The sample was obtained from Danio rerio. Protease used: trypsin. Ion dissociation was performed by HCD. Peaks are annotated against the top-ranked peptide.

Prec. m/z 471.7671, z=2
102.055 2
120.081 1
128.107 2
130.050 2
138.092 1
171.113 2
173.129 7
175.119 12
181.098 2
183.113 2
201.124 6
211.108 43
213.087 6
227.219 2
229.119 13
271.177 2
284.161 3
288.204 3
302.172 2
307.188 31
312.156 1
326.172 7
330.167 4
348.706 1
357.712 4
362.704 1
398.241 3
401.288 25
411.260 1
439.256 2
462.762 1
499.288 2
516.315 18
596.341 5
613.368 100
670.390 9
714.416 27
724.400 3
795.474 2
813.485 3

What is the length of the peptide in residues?
The peptide has 8 residues.

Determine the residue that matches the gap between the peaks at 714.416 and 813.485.
The residue matching the gap of 99.069 is valine (V), residue mass 99.068.

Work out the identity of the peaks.
613.368: y_5
211.108: b_2-H2O
307.188: y_5^2
714.416: y_6
401.288: y_3
516.315: y_4
229.119: b_2
175.119: y_1
326.172: int. PDL
201.124: a_2
213.087: int. PD
596.341: y_5-NH3
330.167: b_3
357.712: y_6^2
288.204: y_2
813.485: y_7
398.241: y_7-H2O^2
499.288: y_4-NH3
130.050: b_1
102.055: a_1
271.177: y_2-NH3
795.474: y_7-H2O
439.256: int. PDLI
302.172: a_3
462.762: precursor-H2O^2
348.706: y_6-H2O^2
312.156: b_3-H2O

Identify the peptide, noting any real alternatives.
(+42.01)-SVTPDLIR (99%)

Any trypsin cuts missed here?
It has none.

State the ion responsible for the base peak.
m/z 613.368 is identified as y_5, representing the last 5 residues (PDLIR), charge 1+.